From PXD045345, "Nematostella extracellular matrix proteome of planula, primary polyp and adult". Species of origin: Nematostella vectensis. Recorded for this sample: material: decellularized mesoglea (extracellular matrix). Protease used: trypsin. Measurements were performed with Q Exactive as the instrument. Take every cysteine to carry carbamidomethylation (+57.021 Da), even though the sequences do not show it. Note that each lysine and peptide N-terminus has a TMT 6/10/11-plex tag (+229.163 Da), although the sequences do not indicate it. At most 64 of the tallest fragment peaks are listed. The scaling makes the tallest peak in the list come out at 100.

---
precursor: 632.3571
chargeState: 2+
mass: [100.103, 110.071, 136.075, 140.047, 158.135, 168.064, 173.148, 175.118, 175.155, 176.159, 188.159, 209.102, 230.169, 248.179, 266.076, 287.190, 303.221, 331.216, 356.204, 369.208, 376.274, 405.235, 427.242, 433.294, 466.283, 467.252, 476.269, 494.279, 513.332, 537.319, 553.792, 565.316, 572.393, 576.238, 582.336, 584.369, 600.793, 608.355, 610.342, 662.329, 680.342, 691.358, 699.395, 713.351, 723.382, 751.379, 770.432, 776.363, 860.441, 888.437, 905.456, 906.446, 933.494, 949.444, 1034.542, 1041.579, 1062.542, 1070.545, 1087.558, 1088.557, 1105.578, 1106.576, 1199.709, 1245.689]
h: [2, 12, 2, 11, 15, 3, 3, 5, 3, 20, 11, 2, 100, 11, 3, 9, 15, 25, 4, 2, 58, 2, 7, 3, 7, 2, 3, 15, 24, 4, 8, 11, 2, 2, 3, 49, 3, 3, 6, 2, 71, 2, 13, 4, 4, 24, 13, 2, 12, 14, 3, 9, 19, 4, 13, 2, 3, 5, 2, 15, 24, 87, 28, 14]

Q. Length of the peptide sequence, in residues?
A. 7 residues.

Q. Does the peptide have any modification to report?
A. Nope.

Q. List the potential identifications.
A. TYADAHK (0.99)

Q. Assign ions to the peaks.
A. 376.274: y1, 513.332: y2, 584.369: y3, 699.395: y4, 770.432: y5, 933.494: y6, 467.252: y6++, 331.216: b1, 494.279: b2, 565.316: b3, 680.342: b4, 751.379: b5, 888.437: b6, 476.269: b2-H2O, 662.329: b4-H2O, 303.221: a1, 466.283: a2, 537.319: a3, 723.382: a5, 860.441: a6, 209.102: int AH, 110.071: immonium H, 136.075: immonium Y, 230.169: whole tag

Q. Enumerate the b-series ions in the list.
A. b1, b2, b3, b4, b5 and b6.

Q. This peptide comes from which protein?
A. Peptidase M14 domain-containing protein (NEMVEDRAFT_v1g836, A7SWF6), residues 214 to 220; it is shared, with other genes numbering 1.